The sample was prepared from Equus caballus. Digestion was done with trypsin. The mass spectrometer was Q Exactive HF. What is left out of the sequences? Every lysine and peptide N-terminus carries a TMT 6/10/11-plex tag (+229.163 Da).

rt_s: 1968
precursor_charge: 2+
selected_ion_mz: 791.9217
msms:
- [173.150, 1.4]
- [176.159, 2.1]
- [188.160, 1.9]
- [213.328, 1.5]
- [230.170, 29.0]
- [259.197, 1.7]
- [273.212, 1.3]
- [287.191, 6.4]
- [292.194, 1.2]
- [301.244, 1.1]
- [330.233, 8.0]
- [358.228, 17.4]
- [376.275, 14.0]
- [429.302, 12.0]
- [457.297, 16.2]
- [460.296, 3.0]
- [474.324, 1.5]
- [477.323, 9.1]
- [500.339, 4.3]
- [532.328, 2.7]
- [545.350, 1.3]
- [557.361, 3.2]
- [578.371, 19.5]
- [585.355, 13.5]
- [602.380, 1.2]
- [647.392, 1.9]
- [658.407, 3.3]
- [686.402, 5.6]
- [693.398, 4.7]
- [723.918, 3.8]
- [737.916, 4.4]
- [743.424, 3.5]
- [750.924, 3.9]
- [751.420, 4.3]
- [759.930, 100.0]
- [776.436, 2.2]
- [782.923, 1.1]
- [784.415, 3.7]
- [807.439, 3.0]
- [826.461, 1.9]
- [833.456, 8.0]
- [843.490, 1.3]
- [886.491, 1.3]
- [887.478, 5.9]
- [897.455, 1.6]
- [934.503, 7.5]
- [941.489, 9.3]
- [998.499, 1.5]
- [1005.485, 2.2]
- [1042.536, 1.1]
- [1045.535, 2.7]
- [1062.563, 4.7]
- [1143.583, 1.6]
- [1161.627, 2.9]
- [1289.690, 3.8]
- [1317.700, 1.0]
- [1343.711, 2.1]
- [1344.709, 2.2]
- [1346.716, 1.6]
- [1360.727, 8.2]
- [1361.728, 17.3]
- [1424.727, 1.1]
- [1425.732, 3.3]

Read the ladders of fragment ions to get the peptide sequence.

The uncharged mass of the precursor at m/z 791.9217 (2+) is 1581.829 Da.

y ions, from the C-terminus, starting at water plus a proton (19.018):
y1 376.275: +357.257 = K(+229.16)
y2 477.323: +101.048 = T
y3 578.371: +101.048 = T
y4 693.398: +115.027 = D
y6 897.455: +204.057 = possibly C + T, or G + M(+15.99)
y7 998.499: +101.044 = T
Remaining mass between the last y ion and MH+: 584.34 = residues not identified by this step

For the b series, read from the N-terminus and start from a proton (1.007):
b1 287.191: +286.184 = G with the terminal +229.16
b2 358.228: +71.037 = A
b3 457.297: +99.069 = V
b4 585.355: +128.058 = Q
b5 686.402: +101.047 = T
b6 743.424: +57.022 = G
b8 1005.485: +262.061 = possibly D + M(+15.99), or M + M
Interval from the last b ion to the full peptide (MH+ less H2O): 559.34 = residues not identified by this step

From b 743.424, y 693.398 and the neutral mass: 147.02 = M(+15.99)

Peptide: GAVQTGM[Oxidation]DTTK | calculated mass: 1581.844 Da.

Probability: 99%
Fragment ions: 759.930: precursor-CH4SO^2+, 230.170: cleaved tag, 578.371: y3, 358.228: b2, 457.297: b3, 376.275: y1, 585.355: b4, 429.302: a3, 941.489: b8-CH4SO, 477.323: y2, 833.456: y6-CH4SO, 330.233: a2, 934.503: y7-CH4SO, 287.191: b1, 686.402: b5, 693.398: y4, 1062.563: y8-CH4SO, 743.424: b6, 658.407: a5, 557.361: a4, 460.296: y2-NH3, 1161.627: y9-CH4SO, 1005.485: b8, 776.436: y5-CH4SO, 826.461: b7-CH4SO, 259.197: a1, 897.455: y6, 1143.583: b10-CH4SO, 998.499: y7, 782.923: precursor-H2O^2+, 1042.536: b9-CH4SO